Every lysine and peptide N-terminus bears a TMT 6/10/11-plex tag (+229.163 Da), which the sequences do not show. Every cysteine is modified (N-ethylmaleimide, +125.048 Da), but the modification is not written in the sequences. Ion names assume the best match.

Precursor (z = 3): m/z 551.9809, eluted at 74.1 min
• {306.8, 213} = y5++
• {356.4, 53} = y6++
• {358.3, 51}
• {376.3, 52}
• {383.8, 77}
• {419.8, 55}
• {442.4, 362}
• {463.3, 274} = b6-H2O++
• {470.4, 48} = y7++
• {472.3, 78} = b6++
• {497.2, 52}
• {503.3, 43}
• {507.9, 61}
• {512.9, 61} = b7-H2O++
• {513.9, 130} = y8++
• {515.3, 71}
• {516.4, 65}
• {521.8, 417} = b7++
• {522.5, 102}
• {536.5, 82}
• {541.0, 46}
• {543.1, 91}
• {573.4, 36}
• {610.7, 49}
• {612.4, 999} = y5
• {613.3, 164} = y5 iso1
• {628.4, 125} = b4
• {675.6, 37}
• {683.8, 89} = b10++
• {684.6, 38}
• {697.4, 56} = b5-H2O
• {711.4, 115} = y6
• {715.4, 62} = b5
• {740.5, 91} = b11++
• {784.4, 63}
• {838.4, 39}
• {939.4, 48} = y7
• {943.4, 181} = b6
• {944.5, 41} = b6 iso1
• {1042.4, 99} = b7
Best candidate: TPSISCVPNLIR [secure]
Formula: C70[13C]4H125N18[15N]O21S; Monoisotopic mass: 1652.9123 Da; Matched intensity: 69%; Bond coverage: 6 of 11; From protein: Polyamine-transporting ATPase 13A3 (Atp13a3, Q5XF89); Protein's organism: Mus musculus

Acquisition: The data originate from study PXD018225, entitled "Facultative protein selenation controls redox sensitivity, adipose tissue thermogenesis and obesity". The biological source of the sample is Mus musculus. The peptides result from digestion with trypsin. Run on LTQ Orbitrap Velos, fragmented with CID. Fragment tolerance: 0.5 m/z.